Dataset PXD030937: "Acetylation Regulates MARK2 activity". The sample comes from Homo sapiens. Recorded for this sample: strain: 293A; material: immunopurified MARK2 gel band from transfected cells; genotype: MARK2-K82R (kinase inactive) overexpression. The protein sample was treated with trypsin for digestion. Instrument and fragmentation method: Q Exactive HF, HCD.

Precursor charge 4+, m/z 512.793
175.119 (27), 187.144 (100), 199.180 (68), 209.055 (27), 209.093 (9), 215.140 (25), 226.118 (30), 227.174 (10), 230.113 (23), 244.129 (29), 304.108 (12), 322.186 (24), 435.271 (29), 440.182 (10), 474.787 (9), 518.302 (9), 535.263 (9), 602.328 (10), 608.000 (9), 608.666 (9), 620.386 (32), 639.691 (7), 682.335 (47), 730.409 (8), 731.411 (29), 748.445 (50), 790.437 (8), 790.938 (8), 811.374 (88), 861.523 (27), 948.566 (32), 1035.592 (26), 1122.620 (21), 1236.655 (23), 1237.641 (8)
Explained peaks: {"y_1": 175.119, "y_2": 322.186, "y_3": 435.271, "y_4": 620.386, "y_5": 748.445, "y_6": 861.523, "y_7": 948.566, "y_7^2": 474.787, "y_8": 1035.592, "y_8^2": 518.302, "y_9": 1122.620, "y_10": 1236.655, "y_15^3": 608.000, "b_2": 227.174, "y_5-17": 731.411, "y_12-18^2": 730.409, "a_2": 199.180, "int(TQ)": 230.113, "int(DK)": 244.129}
Match: IIDKTQLNSSSLQK[Carbamidomethyl]LFR - strong
Modified residues: carbamidomethylation on K14
Calculated mass: 2047.1426 Da
Cleavages seen: 11 of 16
Protein's organism: Homo sapiens